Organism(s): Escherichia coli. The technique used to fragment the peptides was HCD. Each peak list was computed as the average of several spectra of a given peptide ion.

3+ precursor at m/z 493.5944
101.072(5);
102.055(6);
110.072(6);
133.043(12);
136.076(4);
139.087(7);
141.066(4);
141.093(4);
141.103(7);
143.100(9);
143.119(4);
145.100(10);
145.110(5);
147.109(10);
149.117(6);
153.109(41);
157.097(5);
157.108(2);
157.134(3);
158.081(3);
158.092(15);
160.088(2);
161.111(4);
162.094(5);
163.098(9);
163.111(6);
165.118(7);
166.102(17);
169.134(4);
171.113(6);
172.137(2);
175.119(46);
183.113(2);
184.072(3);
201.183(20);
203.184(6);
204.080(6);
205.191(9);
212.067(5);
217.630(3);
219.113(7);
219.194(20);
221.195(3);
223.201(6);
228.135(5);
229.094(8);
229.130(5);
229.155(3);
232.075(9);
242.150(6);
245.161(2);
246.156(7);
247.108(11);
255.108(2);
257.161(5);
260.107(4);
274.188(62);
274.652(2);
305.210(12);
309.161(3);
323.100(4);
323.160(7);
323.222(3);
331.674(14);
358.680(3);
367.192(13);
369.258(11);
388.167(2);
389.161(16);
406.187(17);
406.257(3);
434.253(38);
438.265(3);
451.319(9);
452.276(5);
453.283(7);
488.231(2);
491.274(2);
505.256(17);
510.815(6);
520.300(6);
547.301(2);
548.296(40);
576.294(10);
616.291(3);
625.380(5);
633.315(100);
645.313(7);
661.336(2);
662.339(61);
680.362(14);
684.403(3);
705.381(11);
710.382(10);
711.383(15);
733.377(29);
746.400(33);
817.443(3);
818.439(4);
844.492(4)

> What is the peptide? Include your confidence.
[iTRAQ8plex]-ENNALGAVC[Carbamidomethyl]AR (confidence 99%)

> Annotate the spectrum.
Imm-E = 102.06 | Imm-C(cam) = 133.04 | int LG-CO = 143.12 | y1-H2O = 157.11 | y1-NH3 = 158.09 | int LG = 171.11 | y1 = 175.12 | int C[Carbamidomethyl]A-CO = 204.08 | int GAV = 228.14 | int NN = 229.09 | y2-NH3 = 229.13 | int C[Carbamidomethyl]A = 232.08 | int ALG = 242.15 | y2 = 246.16 | int VC[Carbamidomethyl] = 260.11 | tag ion = 305.21 | int GAVC[Carbamidomethyl] = 388.17 | y3-NH3 = 389.16 | y3 = 406.19 | a1 = 406.26 | b1 = 434.25 | y4-NH3 = 488.23 | y4 = 505.26 | a2 = 520.30 | b2 = 548.30 | y5 = 576.29 | y6-NH3 = 616.29 | y6 = 633.32 | b3-NH3 = 645.31 | b3 = 662.34 | a4 = 705.38 | b4 = 733.38 | y7 = 746.40 | y8 = 817.44

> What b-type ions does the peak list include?
b1, b2, b3 and b4.

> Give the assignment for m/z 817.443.
The ion at m/z 817.443 is y8, corresponding to the last 8 residues (ALGAVCAR), charge 1+.

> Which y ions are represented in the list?
y1, y2, y3, y4, y5, y6, y7 and y8.

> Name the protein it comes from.
NAD-dependent dihydropyrimidine dehydrogenase subunit PreT (preT, P76440), residues 65 to 75.